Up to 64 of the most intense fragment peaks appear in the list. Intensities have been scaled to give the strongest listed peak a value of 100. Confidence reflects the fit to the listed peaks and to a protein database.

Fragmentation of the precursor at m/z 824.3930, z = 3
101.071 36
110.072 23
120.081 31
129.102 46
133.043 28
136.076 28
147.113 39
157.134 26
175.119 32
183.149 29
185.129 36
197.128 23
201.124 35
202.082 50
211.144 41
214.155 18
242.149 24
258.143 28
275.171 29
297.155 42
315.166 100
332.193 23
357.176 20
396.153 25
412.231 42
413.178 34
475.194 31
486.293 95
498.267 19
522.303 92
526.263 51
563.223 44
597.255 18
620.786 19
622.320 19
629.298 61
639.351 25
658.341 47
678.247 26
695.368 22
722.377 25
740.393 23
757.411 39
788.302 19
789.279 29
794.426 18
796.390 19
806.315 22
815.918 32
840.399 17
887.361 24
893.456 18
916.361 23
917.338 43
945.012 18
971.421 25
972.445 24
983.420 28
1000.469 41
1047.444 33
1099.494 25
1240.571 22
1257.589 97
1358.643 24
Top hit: NSLC(cam)PSGGNILTPLLQQDC(triox)HQK
Posterior probability: 90%
Formula: C101H167N31O37S2
Monoisotopic mass: 2470.1581 Da
Precursor error: -0.4 ppm
Share of listed intensity explained: 61%
Backbone bonds with an ion: 14 of 21
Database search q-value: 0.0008
Protein's organism: Mus musculus
Order taken from the database: N1-S2, P5-N9, P13-L14, L15-Q16
Fragment annotation:
101.071 36 imm. Q
110.072 23 imm. H
120.081 31 unknown
129.102 46 y(1)-H2O
133.043 28 imm. C(cam)
136.076 28 unknown
147.113 39 y(1)
157.134 26 unknown
175.119 32 unknown
183.149 29 int(PL-CO)
185.129 36 unknown
197.128 23 unknown
201.124 35 int(SL)
202.082 50 b(2)
211.144 41 int(PL)
214.155 18 int(LQ-CO)
242.149 24 int(LQ)
258.143 28 y(2)-NH3
275.171 29 y(2)
297.155 42 b(3)-H2O
315.166 100 b(3)
332.193 23 unknown
357.176 20 unknown
396.153 25 unknown
412.231 42 y(3)
413.178 34 int(PSGGN)
475.194 31 b(4)
486.293 95 unknown
498.267 19 unknown
522.303 92 unknown
526.263 51 int(PSGGNI)
563.223 44 y(4)
597.255 18 unknown
620.786 19 y(10)-NH3²⁺
622.320 19 unknown
629.298 61 y(10)²⁺
639.351 25 unknown
658.341 47 unknown
678.247 26 y(5)
695.368 22 int(PLLQQD)
722.377 25 unknown
740.393 23 unknown
757.411 39 unknown
788.302 19 y(6)-H2O
789.279 29 y(6)-NH3
794.426 18 unknown
796.390 19 unknown
806.315 22 y(6)
815.918 32 unknown
840.399 17 unknown
887.361 24 b(9)
893.456 18 unknown
916.361 23 y(7)-H2O
917.338 43 y(7)-NH3
945.012 18 unknown
971.421 25 unknown
972.445 24 unknown
983.420 28 b(10)-NH3
1000.469 41 b(10)
1047.444 33 y(8)
1099.494 25 unknown
1240.571 22 y(10)-NH3
1257.589 97 y(10)
1358.643 24 y(11)

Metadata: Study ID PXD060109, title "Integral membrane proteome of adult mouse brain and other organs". Material from Mus musculus was analysed. Conditions of this sample: genotype: wild type; material: forebrain; extract: integral membrane fraction (carbonate-extracted); time: adult. Proteins were cut into peptides with trypsin.